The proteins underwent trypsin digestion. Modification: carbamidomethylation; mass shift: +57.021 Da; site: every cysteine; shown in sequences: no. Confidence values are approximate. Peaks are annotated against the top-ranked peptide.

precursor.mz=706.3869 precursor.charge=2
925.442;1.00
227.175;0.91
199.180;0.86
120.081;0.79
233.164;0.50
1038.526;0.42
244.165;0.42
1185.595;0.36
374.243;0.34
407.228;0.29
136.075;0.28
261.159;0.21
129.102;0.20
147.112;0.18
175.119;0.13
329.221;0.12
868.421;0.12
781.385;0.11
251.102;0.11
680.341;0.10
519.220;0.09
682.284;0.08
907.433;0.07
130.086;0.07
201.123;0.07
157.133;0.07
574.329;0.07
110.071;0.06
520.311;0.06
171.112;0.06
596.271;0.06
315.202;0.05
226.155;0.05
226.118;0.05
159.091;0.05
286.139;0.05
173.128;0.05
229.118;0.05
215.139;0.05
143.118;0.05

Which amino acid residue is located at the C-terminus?
K, that is, lysine.

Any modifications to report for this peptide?
No.

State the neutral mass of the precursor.
Mass (neutral) 1410.759 Da, computed as (m/z − 1.00728) × 2.

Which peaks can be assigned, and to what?
immonium F 120.081
y1-H2O 129.102
y1-NH3 130.086
immonium Y 136.075
LG-CO internal 143.118
y1 147.112
LG internal 171.112
a2 199.180
y2-H2O 226.155
b2 227.175
LF-CO internal 233.164
y2 244.165
LF internal 261.159
b3 374.243
y3 407.228
y4 520.311
y5 680.341
y6 781.385
y7 868.421
y8-H2O 907.433
y8 925.442
y9 1038.526
y10 1185.595

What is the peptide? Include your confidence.
LLFLGSTCIYPK - very strong